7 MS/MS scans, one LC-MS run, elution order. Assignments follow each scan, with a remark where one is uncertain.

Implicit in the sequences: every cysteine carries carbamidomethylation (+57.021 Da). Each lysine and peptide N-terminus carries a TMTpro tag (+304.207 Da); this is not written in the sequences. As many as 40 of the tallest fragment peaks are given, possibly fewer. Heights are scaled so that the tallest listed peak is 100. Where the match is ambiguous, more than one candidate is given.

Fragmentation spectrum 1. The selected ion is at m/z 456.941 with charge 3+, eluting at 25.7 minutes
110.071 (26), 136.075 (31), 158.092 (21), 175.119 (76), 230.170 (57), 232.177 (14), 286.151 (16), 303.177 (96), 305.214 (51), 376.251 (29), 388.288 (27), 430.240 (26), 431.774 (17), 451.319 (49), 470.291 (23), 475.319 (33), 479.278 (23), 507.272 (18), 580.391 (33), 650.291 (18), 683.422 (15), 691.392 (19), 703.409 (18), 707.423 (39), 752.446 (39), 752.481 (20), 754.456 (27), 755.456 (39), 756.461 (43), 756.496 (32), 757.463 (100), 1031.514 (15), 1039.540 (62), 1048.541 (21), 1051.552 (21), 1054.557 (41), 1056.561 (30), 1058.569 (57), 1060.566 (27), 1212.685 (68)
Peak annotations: 175.119 y1+ | 430.240 y4+ | 431.774 y5++ | 507.272 b2+ | 470.291 b3++ | 158.092 y1-NH3+ | 479.278 a2+ | 305.214 tag ion
Candidate: SDKPASR, probability 0.50; else none of these, probability 0.50

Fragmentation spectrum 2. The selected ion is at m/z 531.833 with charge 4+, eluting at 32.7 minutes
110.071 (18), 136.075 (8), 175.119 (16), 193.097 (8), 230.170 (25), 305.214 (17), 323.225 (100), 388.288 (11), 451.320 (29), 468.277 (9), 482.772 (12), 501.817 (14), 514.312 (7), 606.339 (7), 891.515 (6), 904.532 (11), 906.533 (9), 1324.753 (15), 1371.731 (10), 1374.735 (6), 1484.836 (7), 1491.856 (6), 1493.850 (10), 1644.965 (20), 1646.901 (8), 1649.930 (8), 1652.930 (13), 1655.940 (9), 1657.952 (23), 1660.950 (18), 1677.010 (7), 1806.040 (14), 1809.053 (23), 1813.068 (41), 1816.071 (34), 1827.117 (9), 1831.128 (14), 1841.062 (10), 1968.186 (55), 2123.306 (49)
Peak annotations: none
Candidate: no reliable match

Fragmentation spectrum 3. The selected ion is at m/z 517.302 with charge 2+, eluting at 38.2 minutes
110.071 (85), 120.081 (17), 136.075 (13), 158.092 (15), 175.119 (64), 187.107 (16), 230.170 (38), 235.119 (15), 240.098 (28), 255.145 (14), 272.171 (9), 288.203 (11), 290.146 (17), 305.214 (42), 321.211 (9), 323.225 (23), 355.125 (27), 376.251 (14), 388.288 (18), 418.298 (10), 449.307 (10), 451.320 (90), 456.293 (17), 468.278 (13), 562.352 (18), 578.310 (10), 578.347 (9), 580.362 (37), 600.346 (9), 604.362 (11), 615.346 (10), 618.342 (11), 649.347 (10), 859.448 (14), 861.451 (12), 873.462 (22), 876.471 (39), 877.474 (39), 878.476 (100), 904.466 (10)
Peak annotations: 175.119 y1+ | 288.203 y2+ | 456.293 y4+ | 578.310 b3+ | 649.347 b4+ | 158.092 y1-NH3+ | 305.214 tag ion
Candidate: SEGAPIR, probability 0.60; else none of these, probability 0.40

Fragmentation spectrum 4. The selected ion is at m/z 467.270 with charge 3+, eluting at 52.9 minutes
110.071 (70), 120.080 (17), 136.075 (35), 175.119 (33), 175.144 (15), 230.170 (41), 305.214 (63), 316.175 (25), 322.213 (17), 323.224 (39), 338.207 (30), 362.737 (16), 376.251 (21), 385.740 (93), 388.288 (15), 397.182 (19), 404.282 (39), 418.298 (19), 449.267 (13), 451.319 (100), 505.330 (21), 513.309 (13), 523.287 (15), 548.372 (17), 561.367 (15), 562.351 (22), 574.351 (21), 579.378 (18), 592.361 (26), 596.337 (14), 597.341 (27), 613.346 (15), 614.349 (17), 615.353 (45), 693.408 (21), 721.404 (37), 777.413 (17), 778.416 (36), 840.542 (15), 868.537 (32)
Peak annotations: none
Candidate: no peptide assigned

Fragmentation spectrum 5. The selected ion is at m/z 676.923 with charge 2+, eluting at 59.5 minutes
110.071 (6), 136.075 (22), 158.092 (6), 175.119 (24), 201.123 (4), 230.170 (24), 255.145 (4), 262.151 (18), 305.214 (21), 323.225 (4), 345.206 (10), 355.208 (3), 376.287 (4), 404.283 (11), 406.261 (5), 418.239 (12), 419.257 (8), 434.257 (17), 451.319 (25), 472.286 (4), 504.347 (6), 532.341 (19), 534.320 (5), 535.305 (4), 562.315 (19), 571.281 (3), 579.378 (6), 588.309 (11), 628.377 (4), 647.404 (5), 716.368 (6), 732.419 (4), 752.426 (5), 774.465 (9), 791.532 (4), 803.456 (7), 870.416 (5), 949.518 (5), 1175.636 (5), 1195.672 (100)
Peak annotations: 451.319 y1+ | 791.532 y5+ | 434.257 b1+ | 562.315 b2+ | 732.419 b4+ | 803.456 b5+ | 406.261 a1+ | 534.320 a2+ | 647.404 a3+ | 305.214 tag ion
Candidate: EQLGAVK, probability 0.70; else none of these, probability 0.30

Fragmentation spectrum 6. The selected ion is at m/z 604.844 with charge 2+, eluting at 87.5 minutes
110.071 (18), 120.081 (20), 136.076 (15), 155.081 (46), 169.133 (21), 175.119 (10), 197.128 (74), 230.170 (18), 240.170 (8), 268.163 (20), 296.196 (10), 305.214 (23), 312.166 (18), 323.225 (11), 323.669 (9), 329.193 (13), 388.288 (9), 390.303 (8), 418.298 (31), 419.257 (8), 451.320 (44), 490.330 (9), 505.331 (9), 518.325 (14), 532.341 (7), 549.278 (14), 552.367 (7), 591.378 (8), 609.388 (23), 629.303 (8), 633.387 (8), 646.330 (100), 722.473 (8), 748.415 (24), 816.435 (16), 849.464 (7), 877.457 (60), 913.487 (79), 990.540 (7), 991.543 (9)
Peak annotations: none
Candidate: no peptide assigned

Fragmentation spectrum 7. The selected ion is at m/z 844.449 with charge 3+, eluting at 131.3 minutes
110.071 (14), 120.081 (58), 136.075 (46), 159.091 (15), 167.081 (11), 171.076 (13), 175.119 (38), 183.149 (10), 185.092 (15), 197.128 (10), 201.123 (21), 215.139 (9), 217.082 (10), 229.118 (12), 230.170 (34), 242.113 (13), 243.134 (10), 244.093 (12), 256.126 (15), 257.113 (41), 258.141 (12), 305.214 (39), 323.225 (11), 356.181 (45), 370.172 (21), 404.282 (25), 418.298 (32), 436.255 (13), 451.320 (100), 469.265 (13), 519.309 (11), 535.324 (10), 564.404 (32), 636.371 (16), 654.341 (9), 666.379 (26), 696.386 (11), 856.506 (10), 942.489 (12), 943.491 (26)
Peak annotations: none
Candidate: no reliable match

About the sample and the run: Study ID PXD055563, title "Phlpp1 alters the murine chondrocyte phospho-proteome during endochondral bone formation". Taxonomy: Mus musculus. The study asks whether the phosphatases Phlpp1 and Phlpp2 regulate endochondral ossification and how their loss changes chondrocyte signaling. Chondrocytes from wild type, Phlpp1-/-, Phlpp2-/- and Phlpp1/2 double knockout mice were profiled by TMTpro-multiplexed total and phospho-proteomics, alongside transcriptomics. Proteins were digested with trypsin. The instrument was Orbitrap Fusion Lumos.